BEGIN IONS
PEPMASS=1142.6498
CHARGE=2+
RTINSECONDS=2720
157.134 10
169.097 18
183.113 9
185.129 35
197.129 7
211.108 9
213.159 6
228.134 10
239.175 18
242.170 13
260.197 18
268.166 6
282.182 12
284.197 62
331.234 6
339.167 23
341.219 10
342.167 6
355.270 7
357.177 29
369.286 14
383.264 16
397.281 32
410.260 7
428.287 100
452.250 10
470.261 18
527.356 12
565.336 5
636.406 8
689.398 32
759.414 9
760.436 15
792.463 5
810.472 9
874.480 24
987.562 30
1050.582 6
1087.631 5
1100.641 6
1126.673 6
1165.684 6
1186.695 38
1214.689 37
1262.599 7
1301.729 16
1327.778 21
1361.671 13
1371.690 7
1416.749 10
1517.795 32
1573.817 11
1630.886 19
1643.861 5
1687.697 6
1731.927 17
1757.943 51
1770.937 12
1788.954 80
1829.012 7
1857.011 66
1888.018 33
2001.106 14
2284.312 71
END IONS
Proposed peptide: IAVLVGTITDDVRQFEVPALK
How sure: 99%
Modifications: none
Elemental formula: C104H174N26O31
Calculated mass: 2283.2838 Da
Matched intensity: 61%
Neutral mass: 2283.285 Da
Order not shown by the fragments: I1-A2, R13-E16, L20-K21
What each peak is: {"157.134": "a2", "169.097": "PA internal", "185.129": "b2", "197.129": "VP internal", "213.159": "VL internal", "260.197": "y2", "268.166": "VPA internal", "282.182": "PAL internal", "284.197": "b3", "331.234": "y3", "369.286": "a4", "383.264": "AVLV internal", "397.281": "b4", "428.287": "y4", "527.356": "y5", "636.406": "b7-18", "1050.582": "y19^2+", "1087.631": "y9", "1186.695": "y10", "1301.729": "y11", "1416.749": "y12", "1517.795": "y13", "1630.886": "y14", "1731.927": "y15", "1757.943": "b16", "1770.937": "y16-18", "1788.954": "y16", "1829.012": "a17", "1857.011": "b17", "1888.018": "y17", "2001.106": "y18"}

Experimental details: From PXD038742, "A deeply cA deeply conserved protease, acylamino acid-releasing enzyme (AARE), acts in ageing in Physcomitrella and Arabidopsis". Protonema extracts; anti-GFP (GFP-Trap) immunoprecipitation of Citrine-tagged AARE; SDS-PAGE band excision or on-bead trypsin digestion, C18 StageTips; nanoLC-MS/MS on Orbitrap Q Exactive Plus; Mascot and MaxQuant label-free quantification. Digestion was done with trypsin.